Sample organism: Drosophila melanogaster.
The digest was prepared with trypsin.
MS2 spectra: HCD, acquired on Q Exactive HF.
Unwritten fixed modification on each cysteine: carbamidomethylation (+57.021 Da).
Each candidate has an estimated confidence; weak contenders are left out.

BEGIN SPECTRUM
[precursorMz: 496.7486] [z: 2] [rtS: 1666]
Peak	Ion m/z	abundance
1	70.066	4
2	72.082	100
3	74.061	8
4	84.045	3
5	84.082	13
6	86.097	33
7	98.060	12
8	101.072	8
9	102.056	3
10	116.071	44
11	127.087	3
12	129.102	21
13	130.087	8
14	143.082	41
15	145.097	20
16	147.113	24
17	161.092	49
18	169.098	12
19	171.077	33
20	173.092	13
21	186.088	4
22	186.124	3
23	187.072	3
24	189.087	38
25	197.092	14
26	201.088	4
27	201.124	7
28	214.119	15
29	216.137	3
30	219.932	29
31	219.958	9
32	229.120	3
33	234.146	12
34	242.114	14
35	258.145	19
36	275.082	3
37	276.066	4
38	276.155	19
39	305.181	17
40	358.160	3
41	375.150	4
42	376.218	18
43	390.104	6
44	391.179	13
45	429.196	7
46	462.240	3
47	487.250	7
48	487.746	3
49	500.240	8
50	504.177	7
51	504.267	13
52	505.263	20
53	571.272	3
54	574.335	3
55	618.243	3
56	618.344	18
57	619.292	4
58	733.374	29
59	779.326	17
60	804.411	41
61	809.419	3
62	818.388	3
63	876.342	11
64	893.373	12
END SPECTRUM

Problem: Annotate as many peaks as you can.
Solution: a_2 (161.092), y_8 (804.411), b_2 (189.087), b_2-H2O (171.077), L/I immonium (86.097), y_7 (733.374), y_1 (147.113), y_1-H2O (129.102), y_5 (505.263), y_4 (376.218), y_6 (618.344), y_3 (305.181), b_3-H2O (242.114), K-NH3 immonium (84.082), y_2 (234.146), y_1-NH3 (130.087), T immonium (74.061), int(ADIE) (429.196), y_5-H2O (487.250), b_4 (375.150), E-H2O immonium (84.045), int(DIE) (358.160), y_2-H2O (216.137), E immonium (102.056), precursor-H2O++ (487.746)

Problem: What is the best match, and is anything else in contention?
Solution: STADIEAASK
Assignment confidence: almost certain, 99%
Probably mixed in: VNCDLDEK, 2+, precursor 496.72. Ions: b_2 (214.119), y_2 (276.155), y_4 (504.267), y_5 (619.292), y_6 (779.326), y_7 (893.373)